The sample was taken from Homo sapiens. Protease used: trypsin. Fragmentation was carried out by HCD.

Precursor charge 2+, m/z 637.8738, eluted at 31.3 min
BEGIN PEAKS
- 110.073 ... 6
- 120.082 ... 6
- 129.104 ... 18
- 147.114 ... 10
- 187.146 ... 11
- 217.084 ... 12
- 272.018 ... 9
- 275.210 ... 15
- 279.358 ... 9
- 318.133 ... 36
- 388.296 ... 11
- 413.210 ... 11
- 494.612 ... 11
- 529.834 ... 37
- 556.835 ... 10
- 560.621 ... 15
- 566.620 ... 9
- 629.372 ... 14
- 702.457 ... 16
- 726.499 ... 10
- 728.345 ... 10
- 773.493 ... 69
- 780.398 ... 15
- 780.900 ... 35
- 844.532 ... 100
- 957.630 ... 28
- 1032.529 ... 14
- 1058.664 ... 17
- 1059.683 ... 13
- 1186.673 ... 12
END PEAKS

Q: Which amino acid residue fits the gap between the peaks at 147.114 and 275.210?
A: The match is lysine (K): gap 128.096, residue mass 128.095.

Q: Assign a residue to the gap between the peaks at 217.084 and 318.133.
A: The match is threonine (T): gap 101.049, residue mass 101.048.

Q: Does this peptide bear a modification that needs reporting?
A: Yes, report deamidation on N2.

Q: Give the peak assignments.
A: 147.114 y1 +K; 275.210 y2 +K; 388.296 y3 +I; 702.457 y6 +QSV; 773.493 y7 +A; 844.532 y8 +A; 1058.664 y10 +TL; 529.834 y10^2+; 217.084 b2 +TN[Deamidated]; 318.133 b3 +T; 129.104 y1-H2O; 413.210 b4-H2O

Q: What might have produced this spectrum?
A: TN[Deamidated]TLAAQSVIKK 0.99

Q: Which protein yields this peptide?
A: Vesicle transport protein USE1 (USE1, Q9NZ43), residues 185 to 196.

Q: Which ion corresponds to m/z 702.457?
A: Ion y6 is the peak at m/z 702.457: the last 6 residues (QSVIKK), charge 1+.

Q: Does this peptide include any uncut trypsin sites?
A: 1 missed: after K11.

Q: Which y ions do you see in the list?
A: y1, y2, y3, y6, y7, y8 and y10.